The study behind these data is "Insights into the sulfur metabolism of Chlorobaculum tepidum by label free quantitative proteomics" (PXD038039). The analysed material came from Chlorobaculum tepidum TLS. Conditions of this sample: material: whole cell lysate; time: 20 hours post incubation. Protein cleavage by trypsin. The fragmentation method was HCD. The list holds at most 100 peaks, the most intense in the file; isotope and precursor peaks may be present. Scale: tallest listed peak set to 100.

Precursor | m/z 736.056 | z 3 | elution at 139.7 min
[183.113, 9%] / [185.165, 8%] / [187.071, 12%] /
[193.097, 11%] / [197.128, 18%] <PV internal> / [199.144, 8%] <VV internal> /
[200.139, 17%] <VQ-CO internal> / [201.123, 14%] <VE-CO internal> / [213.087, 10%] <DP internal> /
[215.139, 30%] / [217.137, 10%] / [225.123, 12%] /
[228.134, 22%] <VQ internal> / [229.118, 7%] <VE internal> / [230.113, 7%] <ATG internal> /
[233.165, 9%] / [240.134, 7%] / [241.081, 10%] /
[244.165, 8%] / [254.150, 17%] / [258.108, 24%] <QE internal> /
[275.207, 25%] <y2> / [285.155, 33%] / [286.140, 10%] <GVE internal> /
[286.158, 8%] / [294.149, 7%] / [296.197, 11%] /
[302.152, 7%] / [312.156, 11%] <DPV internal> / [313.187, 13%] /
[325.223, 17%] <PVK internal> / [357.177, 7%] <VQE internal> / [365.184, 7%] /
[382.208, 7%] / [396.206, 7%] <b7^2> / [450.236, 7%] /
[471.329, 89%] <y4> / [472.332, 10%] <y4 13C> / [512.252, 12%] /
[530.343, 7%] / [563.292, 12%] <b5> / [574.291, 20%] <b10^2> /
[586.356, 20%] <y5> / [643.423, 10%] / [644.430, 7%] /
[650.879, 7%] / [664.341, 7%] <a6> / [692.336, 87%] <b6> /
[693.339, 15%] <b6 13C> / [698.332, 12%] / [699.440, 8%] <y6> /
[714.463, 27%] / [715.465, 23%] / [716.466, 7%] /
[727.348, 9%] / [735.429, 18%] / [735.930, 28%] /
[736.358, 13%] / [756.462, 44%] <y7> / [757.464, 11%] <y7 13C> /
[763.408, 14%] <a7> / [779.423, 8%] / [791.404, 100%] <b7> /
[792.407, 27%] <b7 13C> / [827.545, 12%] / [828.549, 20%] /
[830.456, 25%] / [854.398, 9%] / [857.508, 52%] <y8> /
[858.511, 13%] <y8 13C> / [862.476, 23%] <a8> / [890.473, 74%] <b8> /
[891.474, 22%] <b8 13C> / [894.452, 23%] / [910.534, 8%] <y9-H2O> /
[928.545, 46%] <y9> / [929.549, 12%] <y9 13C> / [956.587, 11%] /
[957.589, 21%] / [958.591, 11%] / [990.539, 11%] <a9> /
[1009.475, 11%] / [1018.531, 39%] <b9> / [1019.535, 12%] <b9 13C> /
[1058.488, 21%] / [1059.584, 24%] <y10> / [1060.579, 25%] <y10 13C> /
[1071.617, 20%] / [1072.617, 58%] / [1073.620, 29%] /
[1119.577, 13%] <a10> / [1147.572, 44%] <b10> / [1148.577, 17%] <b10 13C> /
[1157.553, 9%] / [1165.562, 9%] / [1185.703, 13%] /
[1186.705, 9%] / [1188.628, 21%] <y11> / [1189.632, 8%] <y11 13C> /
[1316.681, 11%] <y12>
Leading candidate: SRYGVEVVQEMATGIDPVKK - 99%
Molecular formula: C96H160N26O31S
Theoretical neutral mass: 2205.1464 Da
Explained intensity: 61%
Protein: Sulfide dehydrogenase, flavoprotein subunit (fccB-1, Q8KDN1)
Taxon: Chlorobaculum tepidum
Neutral mass: 2205.146 Da